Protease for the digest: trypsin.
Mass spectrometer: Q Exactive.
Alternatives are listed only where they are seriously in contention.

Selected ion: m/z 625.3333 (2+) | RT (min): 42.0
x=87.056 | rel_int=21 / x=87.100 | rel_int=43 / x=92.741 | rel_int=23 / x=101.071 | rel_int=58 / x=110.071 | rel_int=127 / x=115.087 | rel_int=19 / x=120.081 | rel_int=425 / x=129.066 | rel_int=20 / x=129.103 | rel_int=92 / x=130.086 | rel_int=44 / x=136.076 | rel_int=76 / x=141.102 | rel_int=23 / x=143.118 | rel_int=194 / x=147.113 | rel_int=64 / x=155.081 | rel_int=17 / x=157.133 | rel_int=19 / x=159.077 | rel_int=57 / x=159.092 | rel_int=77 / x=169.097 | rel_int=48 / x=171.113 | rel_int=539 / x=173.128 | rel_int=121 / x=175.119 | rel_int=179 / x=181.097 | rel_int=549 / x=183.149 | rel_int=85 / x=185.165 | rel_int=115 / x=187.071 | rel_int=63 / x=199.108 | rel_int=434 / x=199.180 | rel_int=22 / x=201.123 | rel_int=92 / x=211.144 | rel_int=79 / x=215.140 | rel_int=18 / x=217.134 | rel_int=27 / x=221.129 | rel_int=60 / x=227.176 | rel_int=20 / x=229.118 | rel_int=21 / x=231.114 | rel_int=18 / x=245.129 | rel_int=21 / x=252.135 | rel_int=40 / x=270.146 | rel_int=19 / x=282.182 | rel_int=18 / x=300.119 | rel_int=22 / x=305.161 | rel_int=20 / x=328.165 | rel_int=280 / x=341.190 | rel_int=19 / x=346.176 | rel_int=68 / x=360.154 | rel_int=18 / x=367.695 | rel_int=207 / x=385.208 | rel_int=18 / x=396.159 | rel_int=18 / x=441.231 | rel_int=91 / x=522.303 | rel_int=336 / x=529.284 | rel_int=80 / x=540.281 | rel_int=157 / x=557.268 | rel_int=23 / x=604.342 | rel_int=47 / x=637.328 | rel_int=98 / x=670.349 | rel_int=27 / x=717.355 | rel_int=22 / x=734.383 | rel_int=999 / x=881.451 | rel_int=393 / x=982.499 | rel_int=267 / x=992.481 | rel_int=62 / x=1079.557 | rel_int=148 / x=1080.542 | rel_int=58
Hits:
1) VAPTFPDSIFR: 99%
Mods: none | Elemental formula: C59H88N14O16 | Calculated mass: 1248.6503 Da | Precursor error: +1.4 ppm | Measured neutral mass: 1248.652 Da | Order taken from the database: V1-A2, S8-F10
Interpreted peaks:
* 120.081 = imm. F
* 141.102 = int AP-CO
* 143.118 = a2
* 169.097 = int AP
* 171.113 = b2
* 173.128 = int SI-CO
* 175.119 = y1
* 181.097 = int PT-H2O
* 199.108 = int PT
* 201.123 = int SI
* 217.134 = int FP-CO
* 245.129 = int FP
* 252.135 = int APT-H2O
* 270.146 = int APT
* 300.119 = int PDS
* 305.161 = y2-NH3
* 328.165 = int PTF-H2O
* 346.176 = int PTF
* 360.154 = int FPD
* 367.695 = y6++
* 441.231 = y7++
* 522.303 = y4
* 540.281 = y9++
* 637.328 = y5
* 717.355 = y6-NH3
* 734.383 = y6
* 881.451 = y7
* 982.499 = y8
* 1079.557 = y9